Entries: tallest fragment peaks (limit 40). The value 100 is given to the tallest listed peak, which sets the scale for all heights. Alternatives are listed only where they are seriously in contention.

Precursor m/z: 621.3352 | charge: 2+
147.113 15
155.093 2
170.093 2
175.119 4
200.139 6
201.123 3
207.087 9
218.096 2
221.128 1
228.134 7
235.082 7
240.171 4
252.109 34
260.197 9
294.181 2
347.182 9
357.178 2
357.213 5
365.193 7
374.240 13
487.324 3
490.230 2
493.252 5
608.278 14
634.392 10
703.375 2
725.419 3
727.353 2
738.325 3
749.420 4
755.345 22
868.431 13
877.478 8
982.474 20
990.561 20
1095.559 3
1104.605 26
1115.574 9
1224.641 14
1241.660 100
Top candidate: HNLQDFINIK (secure, 99%)
Molecular formula: C56H88N16O16 | Theoretical neutral mass: 1240.6564 Da | Intensity explained: 87% | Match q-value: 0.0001 | Order taken from the database: none
Fragment matches:
ion	m/z
y1+	147.113
NL-CO internal	200.139
NL internal	228.134
b2-NH3+	235.082
b2+	252.109
y2+	260.197
b3-H2O+	347.182
LQD internal	357.178
y3-NH3+	357.213
b3+	365.193
y3+	374.240
y4+	487.324
DFIN internal	490.230
b4+	493.252
b5+	608.278
y5+	634.392
a6+	727.353
b6-NH3+	738.325
y6+	749.420
b6+	755.345
b7+	868.431
y7+	877.478
b8+	982.474
y8+	990.561
b9+	1095.559
y9+	1104.605
precursor+	1241.660

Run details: The sample derives from Mus musculus. Sample conditions: material: RNA pull-down eluate from differentiated neuronal cell lysate; extract: desthiobiotinylated RNA affinity purification. Cleaved with trypsin. Measurements were performed with Q Exactive HF as the instrument. Fragment m/z values are singly charged equivalents where a charge could be assigned, and as recorded otherwise.